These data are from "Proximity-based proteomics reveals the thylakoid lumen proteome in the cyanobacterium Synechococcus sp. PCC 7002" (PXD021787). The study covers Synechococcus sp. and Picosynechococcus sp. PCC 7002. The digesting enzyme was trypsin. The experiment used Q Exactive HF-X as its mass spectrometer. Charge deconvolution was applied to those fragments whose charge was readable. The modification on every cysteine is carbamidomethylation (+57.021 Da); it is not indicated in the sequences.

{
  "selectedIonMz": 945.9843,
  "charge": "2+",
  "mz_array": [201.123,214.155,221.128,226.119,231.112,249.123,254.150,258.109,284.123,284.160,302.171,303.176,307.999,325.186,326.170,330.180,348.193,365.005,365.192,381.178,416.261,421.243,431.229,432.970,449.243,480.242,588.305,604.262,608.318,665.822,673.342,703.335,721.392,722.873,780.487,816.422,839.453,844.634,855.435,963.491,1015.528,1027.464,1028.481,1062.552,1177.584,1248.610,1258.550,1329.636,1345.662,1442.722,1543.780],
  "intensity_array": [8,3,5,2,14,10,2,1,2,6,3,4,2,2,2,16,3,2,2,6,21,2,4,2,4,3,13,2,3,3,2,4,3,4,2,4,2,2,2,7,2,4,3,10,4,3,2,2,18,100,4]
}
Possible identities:
* FTVTPPADVFIDGDQRL | very strong, 99%
Molecular formula: C86H131N21O27
Error: +0.9 ppm
Matched intensity: 83%
Backbone bonds with an ion: 12 of 16
Protein: Photosystem II extrinsic protein U (psbU, P74765)
Position in protein: 117-133
Cleavage: one end was not made by the enzyme
Peak identities:
  416.261 y3
  588.305 y5
  703.335 y6
  816.422 y7
  963.491 y8
  1062.552 y9
  1177.584 y10
  1248.610 y11
  1345.662 y12
  673.342 y12++
  1442.722 y13
  1543.780 y14
  249.123 b2
  348.193 b3
  449.243 b4
  231.112 b2-H2O
  330.180 b3-H2O
  431.229 b4-H2O
  221.128 a2
  421.243 a4
  201.123 int. TV
  284.123 int. PAD
  284.160 int. TVT-H2O
  302.171 int. TVT
  381.178 int. PPAD
  480.242 int. PPADV